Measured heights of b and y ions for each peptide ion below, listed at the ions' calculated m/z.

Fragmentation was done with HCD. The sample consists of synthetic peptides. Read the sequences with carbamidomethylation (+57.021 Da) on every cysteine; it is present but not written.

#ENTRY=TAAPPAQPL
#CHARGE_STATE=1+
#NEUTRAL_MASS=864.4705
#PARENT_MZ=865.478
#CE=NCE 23
132.102(1) "y1"
229.155(1) "y2"
244.129(1) "b3"
341.182(2) "b4"
357.213(3) "y3"
438.235(1) "b5"
509.272(3) "b6"
525.303(3) "y5"
622.356(96) "y6"
637.330(100) "b7"
693.393(15) "y7"
734.383(2) "b8"

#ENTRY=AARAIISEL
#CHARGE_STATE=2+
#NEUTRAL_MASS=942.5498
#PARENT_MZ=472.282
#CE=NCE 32
132.102(67) "y1"
143.081(1) "b2"
261.145(5) "y2"
299.183(8) "b3"
342.214(6) "b7++"
348.177(9) "y3"
370.220(10) "b4"
406.735(3) "b8++"
483.304(64) "b5"
596.388(84) "b6"
683.420(63) "b7"
801.483(3) "y7"
812.462(100) "b8"

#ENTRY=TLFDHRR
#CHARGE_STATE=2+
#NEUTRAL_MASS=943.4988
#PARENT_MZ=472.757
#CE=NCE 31
175.119(100) "y1"
215.139(43) "b2"
292.157(9) "y4++"
365.691(28) "y5++"
422.233(11) "y6++"
468.279(42) "y3"
583.306(7) "y4"
730.374(13) "y5"
770.394(24) "b6"

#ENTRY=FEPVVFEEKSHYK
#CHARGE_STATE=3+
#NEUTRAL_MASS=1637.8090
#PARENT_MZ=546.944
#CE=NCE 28
147.113(2) "y1"
277.118(35) "b2"
310.176(5) "y2"
331.685(1) "y5++"
374.171(1) "b3"
396.206(2) "y6++"
447.235(1) "y3"
460.727(1) "y7++"
473.239(1) "b4"
534.261(8) "y8++"
534.267(8) "y4"
572.308(2) "b5"
583.796(17) "y9++"
633.330(7) "y10++"
662.362(2) "y5"
681.856(100) "y11++"
746.378(2) "y12++"
791.405(3) "y6"
920.447(3) "y7"
1067.516(6) "y8"
1166.584(5) "y9"
1265.652(1) "y10"

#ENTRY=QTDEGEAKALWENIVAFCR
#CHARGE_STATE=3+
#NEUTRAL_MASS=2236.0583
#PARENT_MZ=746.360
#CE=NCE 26
175.119(2) "y1"
230.114(10) "b2"
326.665(1) "y5++"
335.150(5) "y2"
440.229(1) "y7++"
474.183(2) "b4"
482.218(18) "y3"
553.255(58) "y4"
597.790(4) "y9++"
652.324(100) "y5"
654.332(5) "y10++"
660.247(2) "b6"
679.815(2) "b12++"
736.836(11) "b13++"
753.898(2) "y12++"
765.408(17) "y6"
789.417(11) "y13++"
793.378(13) "b14++"
853.938(5) "y14++"
879.451(25) "y7"
882.448(23) "y15++"
946.970(8) "y16++"
1004.483(30) "y17++"
1008.493(17) "y8"
1043.500(5) "b10"
1055.007(7) "y18++"
1194.572(11) "y9"
1378.694(2) "y11"

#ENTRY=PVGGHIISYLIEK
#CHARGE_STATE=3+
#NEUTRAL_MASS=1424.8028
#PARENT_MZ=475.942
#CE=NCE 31
147.113(73) "y1"
197.128(18) "b2"
224.619(14) "b5++"
254.150(5) "b3"
276.155(28) "y2"
281.161(18) "b6++"
311.171(8) "b4"
389.239(19) "y3"
448.230(100) "b5"
502.324(9) "y4"
561.314(27) "b6"
615.348(33) "y11++"
664.882(30) "y12++"
665.387(50) "y5"
674.398(16) "b7"
752.419(50) "y6"
865.503(35) "y7"
978.587(11) "y8"

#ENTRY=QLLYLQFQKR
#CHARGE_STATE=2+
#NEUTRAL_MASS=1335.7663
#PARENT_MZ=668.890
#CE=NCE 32
175.119(19) "y1"
242.150(42) "b2"
303.214(9) "y2"
353.703(3) "y5++"
355.234(35) "b3"
410.245(11) "y6++"
431.272(11) "y3"
491.777(21) "y7++"
518.297(7) "b4"
548.319(20) "y8++"
578.341(38) "y4"
604.861(7) "y9++"
631.381(2) "b5"
706.399(69) "y5"
759.440(1) "b6"
819.484(85) "y6"
982.547(100) "y7"
1095.631(89) "y8"
1208.715(7) "y9"

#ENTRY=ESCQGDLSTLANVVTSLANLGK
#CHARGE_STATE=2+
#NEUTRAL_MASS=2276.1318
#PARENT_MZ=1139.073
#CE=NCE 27
147.113(8) "y1"
204.134(34) "y2"
317.218(25) "y3"
431.261(45) "y4"
502.298(60) "y5"
615.382(30) "y6"
702.414(45) "y7"
803.462(100) "y8"
902.531(84) "y9"
1001.599(33) "y10"
1115.642(81) "y11"
1162.505(14) "b11"
1276.547(13) "b12"
1375.616(32) "b13"
1474.684(18) "b14"

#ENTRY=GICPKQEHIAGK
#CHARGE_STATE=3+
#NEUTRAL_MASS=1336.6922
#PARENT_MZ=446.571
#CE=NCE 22
147.113(2) "y1"
171.113(10) "b2"
204.134(2) "y2"
263.161(3) "y5++"
275.171(5) "y3"
331.143(10) "b3"
388.255(6) "y4"
391.711(1) "y7++"
455.759(5) "y8++"
475.729(9) "b8++"
504.285(61) "y9++"
525.314(3) "y5"
532.271(3) "b9++"
567.790(2) "b10++"
584.301(100) "y10++"
596.301(4) "b11++"
654.357(1) "y6"
782.416(2) "y7"
813.392(2) "b7"
910.510(1) "y8"
950.451(1) "b8"